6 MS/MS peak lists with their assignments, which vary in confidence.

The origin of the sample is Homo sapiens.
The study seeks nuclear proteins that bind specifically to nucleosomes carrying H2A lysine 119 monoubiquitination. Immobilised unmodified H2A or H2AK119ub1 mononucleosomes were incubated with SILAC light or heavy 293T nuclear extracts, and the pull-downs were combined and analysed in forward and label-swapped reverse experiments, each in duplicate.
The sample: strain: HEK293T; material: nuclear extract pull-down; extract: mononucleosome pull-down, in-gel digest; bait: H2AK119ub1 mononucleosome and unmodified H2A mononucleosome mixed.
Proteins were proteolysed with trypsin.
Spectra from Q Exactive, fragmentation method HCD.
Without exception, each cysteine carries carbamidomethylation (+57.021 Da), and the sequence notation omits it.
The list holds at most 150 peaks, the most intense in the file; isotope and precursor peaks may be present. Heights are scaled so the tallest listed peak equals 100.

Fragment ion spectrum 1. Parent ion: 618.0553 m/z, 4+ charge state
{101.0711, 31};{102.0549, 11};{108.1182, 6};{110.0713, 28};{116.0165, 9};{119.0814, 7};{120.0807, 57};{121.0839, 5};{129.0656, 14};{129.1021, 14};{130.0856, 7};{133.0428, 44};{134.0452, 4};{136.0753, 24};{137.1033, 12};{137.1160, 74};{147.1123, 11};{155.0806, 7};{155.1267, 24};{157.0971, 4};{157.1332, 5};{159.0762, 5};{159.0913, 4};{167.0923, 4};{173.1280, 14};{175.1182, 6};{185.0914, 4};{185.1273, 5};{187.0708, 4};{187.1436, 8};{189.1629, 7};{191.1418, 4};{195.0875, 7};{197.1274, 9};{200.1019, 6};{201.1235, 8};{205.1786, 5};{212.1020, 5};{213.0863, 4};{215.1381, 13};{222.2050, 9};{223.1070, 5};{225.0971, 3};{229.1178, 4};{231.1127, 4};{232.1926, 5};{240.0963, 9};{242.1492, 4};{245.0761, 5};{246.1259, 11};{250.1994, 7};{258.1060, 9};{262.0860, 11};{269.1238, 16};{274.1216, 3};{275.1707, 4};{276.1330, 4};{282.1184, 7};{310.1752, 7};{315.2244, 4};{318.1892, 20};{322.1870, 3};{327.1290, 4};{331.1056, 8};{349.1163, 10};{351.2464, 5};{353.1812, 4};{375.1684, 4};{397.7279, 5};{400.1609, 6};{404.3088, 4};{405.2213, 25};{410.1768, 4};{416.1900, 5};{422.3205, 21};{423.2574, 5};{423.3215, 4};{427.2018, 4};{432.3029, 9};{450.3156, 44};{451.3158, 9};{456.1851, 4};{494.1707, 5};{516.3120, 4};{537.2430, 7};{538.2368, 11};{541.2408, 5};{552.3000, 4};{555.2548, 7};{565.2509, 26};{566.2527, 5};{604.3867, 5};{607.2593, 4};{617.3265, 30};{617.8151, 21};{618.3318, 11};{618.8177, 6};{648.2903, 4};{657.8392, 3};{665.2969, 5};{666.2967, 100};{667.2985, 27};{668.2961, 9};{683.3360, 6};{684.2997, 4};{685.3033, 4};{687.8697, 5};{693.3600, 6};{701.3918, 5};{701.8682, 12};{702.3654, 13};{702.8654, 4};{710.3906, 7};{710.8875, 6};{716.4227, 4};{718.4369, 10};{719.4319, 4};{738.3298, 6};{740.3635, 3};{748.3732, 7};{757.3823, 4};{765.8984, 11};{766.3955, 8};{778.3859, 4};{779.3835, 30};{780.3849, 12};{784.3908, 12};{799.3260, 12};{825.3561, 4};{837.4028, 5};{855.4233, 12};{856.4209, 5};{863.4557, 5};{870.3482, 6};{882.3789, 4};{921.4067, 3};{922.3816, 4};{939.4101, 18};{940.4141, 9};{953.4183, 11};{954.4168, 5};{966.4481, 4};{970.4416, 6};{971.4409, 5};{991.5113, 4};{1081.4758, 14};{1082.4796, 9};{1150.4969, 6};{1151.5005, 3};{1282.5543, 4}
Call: K[Label:13C(6)15N(2)]ITVPGNFQGHSGAQCITCSYK[Label:13C(6)15N(2)], 99%
Modified residues: a heavy SILAC label on K1 and a heavy SILAC label on K22
Chemical formula: C93[13C]12H165N27[15N]4O33S2
Matched intensity: 63%
What each peak is: 101.0711 is imm(Q), 110.0713 is imm(H), 120.0807 is imm(F), 121.0839 is imm(F) iso1, 129.0656 is int GA, 133.0428 is imm(C(cam)), 134.0452 is imm(C(cam)) iso1, 136.0753 is imm(Y), 137.1160 is y1-H2O+, 155.0806 is int PG, 155.1267 is y1+, 167.0923 is int GH-CO, 173.1280 is int TV-CO, 187.1436 is int IT-CO, 195.0875 is int GH, 197.1274 is int VP, 200.1019 is int AQ, 201.1235 is int TV, 215.1381 is int IT, 222.2050 is a2+, 225.0971 is int HS, 232.1926 is b2-H2O+, 250.1994 is b2+, 262.0860 is int TC, 269.1238 is int PGN, 274.1216 is y4-H2O++, 276.1330 is int FQ, 282.1184 is int GHS, 318.1892 is y2+, 331.1056 is int TCS-H2O, 349.1163 is int TCS, 351.2464 is b3+, 375.1684 is int CIT, 405.2213 is y3+, 410.1768 is int QGHS, 416.1900 is int PGNF, 422.3205 is a4+, 423.3215 is a4+ iso1, 432.3029 is b4-H2O+, 450.3156 is b4+, 451.3158 is b4+ iso1, 565.2509 is y4+, 566.2527 is y4+ iso1, 604.3867 is b6+, 648.2903 is y5-H2O+, 657.8392 is b13-NH3++, 666.2967 is y5+, 667.2985 is y5+ iso1, 668.2961 is y5+ iso2, 693.3600 is b14-NH3++, 701.8682 is b14++, 702.3654 is b14++ iso1, 702.8654 is b14++ iso2, 718.4369 is b7+, 757.3823 is b15-NH3++, 765.8984 is b15++, 766.3955 is b15++ iso1, 779.3835 is y6+, 780.3849 is y6+ iso1, 837.4028 is b16-NH3++, 921.4067 is y7-H2O+, 922.3816 is y7-NH3+, 939.4101 is y7+, 940.4141 is y7+ iso1, 1282.5543 is y11+

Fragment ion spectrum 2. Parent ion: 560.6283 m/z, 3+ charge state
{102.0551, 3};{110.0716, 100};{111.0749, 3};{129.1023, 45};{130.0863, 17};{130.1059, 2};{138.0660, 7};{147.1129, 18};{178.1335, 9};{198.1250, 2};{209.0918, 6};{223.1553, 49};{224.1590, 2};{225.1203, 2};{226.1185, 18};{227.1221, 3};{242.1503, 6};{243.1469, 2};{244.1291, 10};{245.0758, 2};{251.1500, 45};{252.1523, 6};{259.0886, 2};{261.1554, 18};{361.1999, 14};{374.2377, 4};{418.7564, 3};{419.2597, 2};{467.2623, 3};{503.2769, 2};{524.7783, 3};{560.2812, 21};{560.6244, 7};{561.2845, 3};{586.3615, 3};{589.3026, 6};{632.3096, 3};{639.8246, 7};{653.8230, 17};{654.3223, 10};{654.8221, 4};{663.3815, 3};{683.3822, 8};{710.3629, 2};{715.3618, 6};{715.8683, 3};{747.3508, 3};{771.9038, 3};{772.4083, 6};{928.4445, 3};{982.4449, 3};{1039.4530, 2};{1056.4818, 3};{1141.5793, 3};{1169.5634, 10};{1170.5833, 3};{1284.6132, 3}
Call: HLQLAVRN[Deamidated]DEELNK, 80% or HLQ[Deamidated]LAVRNDEELNK, 10%
What each peak is (top candidate): 102.0551 is imm(E), 110.0716 is imm(H), 111.0749 is imm(H) iso1, 129.1023 is y1-H2O+, 130.0863 is y1-NH3+, 130.1059 is y1-H2O+ iso1, 147.1129 is y1+, 223.1553 is a2+, 224.1590 is a2+ iso1, 242.1503 is int LQ, 243.1469 is y2-H2O+, 244.1291 is y2-NH3+, 245.0758 is int DE, 251.1500 is b2+, 252.1523 is b2+ iso1, 261.1554 is y2+, 361.1999 is b3-H2O+, 374.2377 is y3+, 467.2623 is b8++, 503.2769 is y4+, 524.7783 is b9++, 560.6244 is parent+++, 589.3026 is b10++, 653.8230 is b11++, 654.3223 is b11++ iso1, 654.8221 is b11++ iso2, 710.3629 is b12++, 715.3618 is y12++, 715.8683 is y12++ iso1, 747.3508 is y6+, 771.9038 is y13++, 772.4083 is y13++ iso1, 1170.5833 is y10-H2O+

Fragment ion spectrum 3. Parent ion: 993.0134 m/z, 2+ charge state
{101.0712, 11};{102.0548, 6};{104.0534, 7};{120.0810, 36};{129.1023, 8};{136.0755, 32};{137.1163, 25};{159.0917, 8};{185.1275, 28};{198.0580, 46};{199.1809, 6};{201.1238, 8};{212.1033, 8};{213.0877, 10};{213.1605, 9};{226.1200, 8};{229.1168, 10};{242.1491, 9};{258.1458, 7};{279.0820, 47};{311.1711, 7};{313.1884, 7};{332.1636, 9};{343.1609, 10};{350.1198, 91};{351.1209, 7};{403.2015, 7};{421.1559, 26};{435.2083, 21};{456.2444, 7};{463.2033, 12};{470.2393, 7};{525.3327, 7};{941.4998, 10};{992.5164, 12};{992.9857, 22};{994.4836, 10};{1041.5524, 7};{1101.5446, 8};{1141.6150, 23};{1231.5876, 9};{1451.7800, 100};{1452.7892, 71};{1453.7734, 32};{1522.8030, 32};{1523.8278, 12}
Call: MM[Oxidation]AIAPNVTVMVGELVGAR[Label:13C(6)15N(4)], 60% or M[Oxidation]MAIAPNVTVMVGELVGAR[Label:13C(6)15N(4)], 35%
What each peak is (top candidate): 102.0548 is imm(E), 104.0534 is imm(M), 185.1275 is y1+, 201.1238 is int VT, 212.1033 is int PN, 213.1605 is int LV, 279.0820 is b2+, 311.1711 is int PNV, 313.1884 is y3+, 332.1636 is int M[Oxidation]AI, 350.1198 is b3+, 351.1209 is b3+ iso1, 403.2015 is int M[Oxidation]AIA, 435.2083 is a4+, 463.2033 is b4+, 470.2393 is b5-CH4SO+, 525.3327 is y5+, 941.4998 is y9+, 1141.6150 is y11+, 1451.7800 is y14+, 1452.7892 is y14+ iso1, 1522.8030 is y15+

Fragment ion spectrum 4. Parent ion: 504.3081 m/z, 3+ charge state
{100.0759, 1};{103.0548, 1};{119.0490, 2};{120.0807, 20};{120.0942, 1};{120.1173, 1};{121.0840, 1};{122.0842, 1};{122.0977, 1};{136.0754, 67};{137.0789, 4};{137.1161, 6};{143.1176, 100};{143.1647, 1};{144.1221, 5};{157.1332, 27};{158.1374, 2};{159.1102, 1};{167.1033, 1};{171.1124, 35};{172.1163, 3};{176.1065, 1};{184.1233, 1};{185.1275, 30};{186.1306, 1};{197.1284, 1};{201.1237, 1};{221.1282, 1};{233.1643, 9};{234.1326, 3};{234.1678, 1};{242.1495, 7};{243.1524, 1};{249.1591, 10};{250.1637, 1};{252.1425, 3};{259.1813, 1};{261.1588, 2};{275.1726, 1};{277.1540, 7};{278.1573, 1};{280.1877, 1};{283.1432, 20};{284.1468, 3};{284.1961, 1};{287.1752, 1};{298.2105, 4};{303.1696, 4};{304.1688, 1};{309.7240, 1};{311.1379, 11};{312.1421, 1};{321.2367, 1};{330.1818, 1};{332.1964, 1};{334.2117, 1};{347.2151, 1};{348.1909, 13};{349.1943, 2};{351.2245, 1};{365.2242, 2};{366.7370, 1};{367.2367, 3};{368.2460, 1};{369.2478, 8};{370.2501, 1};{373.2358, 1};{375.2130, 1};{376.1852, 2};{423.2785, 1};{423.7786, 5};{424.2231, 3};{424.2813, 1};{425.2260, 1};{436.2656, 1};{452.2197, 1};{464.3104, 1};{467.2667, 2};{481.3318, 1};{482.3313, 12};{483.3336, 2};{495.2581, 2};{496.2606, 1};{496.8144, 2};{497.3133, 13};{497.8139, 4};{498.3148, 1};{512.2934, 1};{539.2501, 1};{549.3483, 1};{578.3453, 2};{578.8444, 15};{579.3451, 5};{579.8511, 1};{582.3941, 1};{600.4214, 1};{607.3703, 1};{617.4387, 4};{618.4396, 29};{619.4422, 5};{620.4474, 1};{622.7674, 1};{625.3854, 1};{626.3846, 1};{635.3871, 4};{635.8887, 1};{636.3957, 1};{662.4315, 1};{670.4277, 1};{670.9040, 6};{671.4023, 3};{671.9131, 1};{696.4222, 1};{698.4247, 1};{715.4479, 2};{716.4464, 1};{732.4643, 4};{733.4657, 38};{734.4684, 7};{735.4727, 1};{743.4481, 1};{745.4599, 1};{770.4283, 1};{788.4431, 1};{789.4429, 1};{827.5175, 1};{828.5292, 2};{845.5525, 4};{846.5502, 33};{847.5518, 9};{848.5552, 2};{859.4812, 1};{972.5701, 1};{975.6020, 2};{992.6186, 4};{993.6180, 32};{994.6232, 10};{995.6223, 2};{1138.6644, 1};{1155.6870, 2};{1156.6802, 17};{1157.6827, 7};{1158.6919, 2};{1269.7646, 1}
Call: AVALYFIDK[Label:13C(6)15N(2)]LALR[Label:13C(6)15N(4)], 99%
Modified residues: a heavy SILAC label on K9 and a heavy SILAC label on R13
Chemical formula: C60[13C]12H117N11[15N]6O17
Matched intensity: 86%
What each peak is: 120.0807 is imm(F), 121.0840 is imm(F) iso1, 136.0754 is imm(Y), 137.0789 is imm(Y) iso1, 143.1176 is a2+, 144.1221 is a2+ iso1, 171.1124 is b2+, 172.1163 is b2+ iso1, 185.1275 is y1+, 186.1306 is y1+ iso1, 233.1643 is int FI-CO, 234.1678 is int FI-CO iso1, 242.1495 is b3+, 243.1524 is b3+ iso1, 249.1591 is int LY-CO, 250.1637 is int LY-CO iso1, 252.1425 is int DK[Label:13C(6)15N(2)], 261.1588 is int FI, 277.1540 is int LY, 278.1573 is int LY iso1, 283.1432 is int YF-CO, 284.1468 is int YF-CO iso1, 284.1961 is int VAL, 298.2105 is y2+, 309.7240 is y5++, 311.1379 is int YF, 312.1421 is int YF iso1, 321.2367 is int K[Label:13C(6)15N(2)]LA, 348.1909 is int ALY, 349.1943 is int ALY iso1, 365.2242 is int IDK[Label:13C(6)15N(2)], 367.2367 is y6++, 369.2478 is y3+, 370.2501 is y3+ iso1, 376.1852 is int FID, 423.7786 is y7++, 424.2231 is int LYF, 424.2813 is y7++ iso1, 425.2260 is int LYF iso1, 436.2656 is int DK[Label:13C(6)15N(2)]LA, 482.3313 is y4+, 483.3336 is y4+ iso1, 495.2581 is int ALYF, 496.2606 is int ALYF iso1, 497.3133 is y8++, 497.8139 is y8++ iso1, 498.3148 is y8++ iso2, 512.2934 is int FIDK[Label:13C(6)15N(2)], 539.2501 is int YFID, 578.8444 is y9++, 579.3451 is y9++ iso1, 579.8511 is y9++ iso2, 618.4396 is y5+, 619.4422 is y5+ iso1, 620.4474 is y5+ iso2, 635.3871 is y10++, 635.8887 is y10++ iso1, 636.3957 is y10++ iso2, 670.9040 is y11++, 671.4023 is y11++ iso1, 733.4657 is y6+, 734.4684 is y6+ iso1, 735.4727 is y6+ iso2, 846.5502 is y7+, 847.5518 is y7+ iso1, 848.5552 is y7+ iso2, 975.6020 is y8-H2O+, 993.6180 is y8+, 994.6232 is y8+ iso1, 995.6223 is y8+ iso2, 1138.6644 is y9-H2O+, 1156.6802 is y9+, 1157.6827 is y9+ iso1, 1158.6919 is y9+ iso2, 1269.7646 is y10+

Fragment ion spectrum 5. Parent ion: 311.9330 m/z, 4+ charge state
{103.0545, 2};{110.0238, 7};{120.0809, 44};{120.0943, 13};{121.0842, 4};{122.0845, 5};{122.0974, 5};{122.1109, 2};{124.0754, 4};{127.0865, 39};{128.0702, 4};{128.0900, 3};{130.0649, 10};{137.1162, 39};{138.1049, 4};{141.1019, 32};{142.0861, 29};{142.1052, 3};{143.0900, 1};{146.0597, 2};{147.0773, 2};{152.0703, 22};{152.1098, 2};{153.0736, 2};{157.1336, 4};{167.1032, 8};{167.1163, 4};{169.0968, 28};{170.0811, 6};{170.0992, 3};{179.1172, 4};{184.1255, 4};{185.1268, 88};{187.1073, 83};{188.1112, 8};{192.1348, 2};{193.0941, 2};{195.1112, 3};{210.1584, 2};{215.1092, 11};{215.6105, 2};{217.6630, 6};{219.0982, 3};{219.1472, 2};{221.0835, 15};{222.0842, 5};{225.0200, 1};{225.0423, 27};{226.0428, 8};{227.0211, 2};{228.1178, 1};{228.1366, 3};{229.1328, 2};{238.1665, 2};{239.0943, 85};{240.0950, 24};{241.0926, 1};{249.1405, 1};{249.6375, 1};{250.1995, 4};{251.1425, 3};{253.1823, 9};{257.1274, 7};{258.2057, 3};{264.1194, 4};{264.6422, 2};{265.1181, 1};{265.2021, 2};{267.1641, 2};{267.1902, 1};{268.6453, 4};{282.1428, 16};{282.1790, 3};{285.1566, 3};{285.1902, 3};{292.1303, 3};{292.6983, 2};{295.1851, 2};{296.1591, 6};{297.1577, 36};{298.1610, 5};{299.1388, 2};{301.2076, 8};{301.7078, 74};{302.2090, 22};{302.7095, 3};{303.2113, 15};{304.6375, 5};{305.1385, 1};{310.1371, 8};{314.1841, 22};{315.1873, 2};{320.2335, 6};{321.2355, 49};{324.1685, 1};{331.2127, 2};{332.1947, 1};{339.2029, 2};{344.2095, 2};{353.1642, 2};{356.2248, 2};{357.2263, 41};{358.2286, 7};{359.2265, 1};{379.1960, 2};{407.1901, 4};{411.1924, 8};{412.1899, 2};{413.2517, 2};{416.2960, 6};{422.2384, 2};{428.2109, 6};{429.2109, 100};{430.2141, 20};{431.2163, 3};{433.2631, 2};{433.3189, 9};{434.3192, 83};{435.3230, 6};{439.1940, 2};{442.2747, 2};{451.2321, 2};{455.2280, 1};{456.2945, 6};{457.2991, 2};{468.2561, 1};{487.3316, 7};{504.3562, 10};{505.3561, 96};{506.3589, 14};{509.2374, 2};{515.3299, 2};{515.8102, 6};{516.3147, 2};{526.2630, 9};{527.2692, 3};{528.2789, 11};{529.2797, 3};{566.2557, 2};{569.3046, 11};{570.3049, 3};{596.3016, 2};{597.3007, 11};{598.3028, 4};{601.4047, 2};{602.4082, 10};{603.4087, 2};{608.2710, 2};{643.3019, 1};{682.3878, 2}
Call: DVFR[Label:13C(6)15N(4)]DPALK[Label:13C(6)15N(2)]R[Label:13C(6)15N(4)], 99%
Modified residues: a heavy SILAC label on R4, a heavy SILAC label on K9 and a heavy SILAC label on R10
Chemical formula: C36[13C]18H89N7[15N]10O15
Matched intensity: 48%
What each peak is: 120.0809 is imm(F), 121.0842 is imm(F) iso1, 167.1163 is y1-H2O+, 185.1268 is y1+, 187.1073 is a2+, 188.1112 is a2+ iso1, 217.6630 is y3++, 253.1823 is y4++, 264.6422 is b4++, 282.1790 is int PAL, 295.1851 is y7+++, 301.7078 is y5++, 302.2090 is y5++ iso1, 302.7095 is y5++ iso2, 321.2355 is y2+, 344.2095 is y8+++, 379.1960 is int R[Label:13C(6)15N(4)]DP, 413.2517 is int VFR[Label:13C(6)15N(4)], 429.2109 is int FR[Label:13C(6)15N(4)]D, 430.2141 is int FR[Label:13C(6)15N(4)]D iso1, 431.2163 is int FR[Label:13C(6)15N(4)]D iso2, 434.3192 is y3+, 435.3230 is y3+ iso1, 442.2747 is y7++, 505.3561 is y4+, 506.3589 is y4+ iso1, 515.8102 is y8++, 516.3147 is y8++ iso1, 526.2630 is int FR[Label:13C(6)15N(4)]DP, 527.2692 is int FR[Label:13C(6)15N(4)]DP iso1, 528.2789 is b4+, 529.2797 is b4+ iso1, 602.4082 is y5+, 603.4087 is y5+ iso1, 643.3019 is b5+

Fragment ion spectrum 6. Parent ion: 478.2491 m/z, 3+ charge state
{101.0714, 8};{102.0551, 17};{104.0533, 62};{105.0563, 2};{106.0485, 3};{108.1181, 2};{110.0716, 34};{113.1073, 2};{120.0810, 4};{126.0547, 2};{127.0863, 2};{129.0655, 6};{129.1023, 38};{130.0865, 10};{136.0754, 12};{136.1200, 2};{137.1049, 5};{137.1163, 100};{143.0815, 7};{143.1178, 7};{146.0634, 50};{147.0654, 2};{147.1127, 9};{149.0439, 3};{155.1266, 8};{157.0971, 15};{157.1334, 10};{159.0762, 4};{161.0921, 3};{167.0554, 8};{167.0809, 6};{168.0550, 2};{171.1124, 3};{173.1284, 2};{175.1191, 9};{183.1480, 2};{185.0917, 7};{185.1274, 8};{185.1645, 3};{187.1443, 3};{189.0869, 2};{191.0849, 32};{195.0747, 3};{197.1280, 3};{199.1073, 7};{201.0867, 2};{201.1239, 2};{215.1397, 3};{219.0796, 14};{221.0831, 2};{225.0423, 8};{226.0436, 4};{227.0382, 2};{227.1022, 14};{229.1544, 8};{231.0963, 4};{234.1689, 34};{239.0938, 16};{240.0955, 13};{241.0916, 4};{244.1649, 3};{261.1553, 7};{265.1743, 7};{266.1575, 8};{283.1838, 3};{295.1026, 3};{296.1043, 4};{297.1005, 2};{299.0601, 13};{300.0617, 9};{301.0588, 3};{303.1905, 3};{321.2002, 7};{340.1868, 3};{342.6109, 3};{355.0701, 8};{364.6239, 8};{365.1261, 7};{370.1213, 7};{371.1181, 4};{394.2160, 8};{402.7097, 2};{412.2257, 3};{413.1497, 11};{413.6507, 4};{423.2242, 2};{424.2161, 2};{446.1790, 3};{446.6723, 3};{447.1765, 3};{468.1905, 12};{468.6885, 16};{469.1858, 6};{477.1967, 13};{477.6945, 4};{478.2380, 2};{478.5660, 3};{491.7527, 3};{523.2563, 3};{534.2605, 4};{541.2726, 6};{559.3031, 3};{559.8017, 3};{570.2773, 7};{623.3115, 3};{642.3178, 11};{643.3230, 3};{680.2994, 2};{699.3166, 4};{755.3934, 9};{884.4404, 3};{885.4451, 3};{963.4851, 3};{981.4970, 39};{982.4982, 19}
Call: MSPK[Label:13C(6)15N(2)]PELTEEQK[Label:13C(6)15N(2)], 99%
Modified residues: a heavy SILAC label on K4 and a heavy SILAC label on K12
Chemical formula: C48[13C]12H101N11[15N]4O22S
Matched intensity: 40%
What each peak is: 101.0714 is imm(Q), 102.0551 is imm(E), 104.0533 is imm(M), 105.0563 is imm(M) iso1, 137.1163 is y1-H2O+, 155.1266 is y1+, 191.0849 is a2+, 219.0796 is b2+, 265.1743 is y2-H2O+, 266.1575 is y2-NH3+, 283.1838 is y2+, 303.1905 is int SPK[Label:13C(6)15N(2)]-H2O, 321.2002 is int SPK[Label:13C(6)15N(2)], 340.1868 is int PEL, 394.2160 is y3-H2O+, 412.2257 is y3+, 523.2563 is y4-H2O+, 541.2726 is y4+, 559.3031 is y9++, 559.8017 is y9++ iso1, 570.2773 is int PELTE, 642.3178 is y5+, 643.3230 is y5+ iso1, 699.3166 is int PELTEE, 755.3934 is y6+, 884.4404 is y7+, 885.4451 is y7+ iso1, 963.4851 is y8-H2O+, 981.4970 is y8+, 982.4982 is y8+ iso1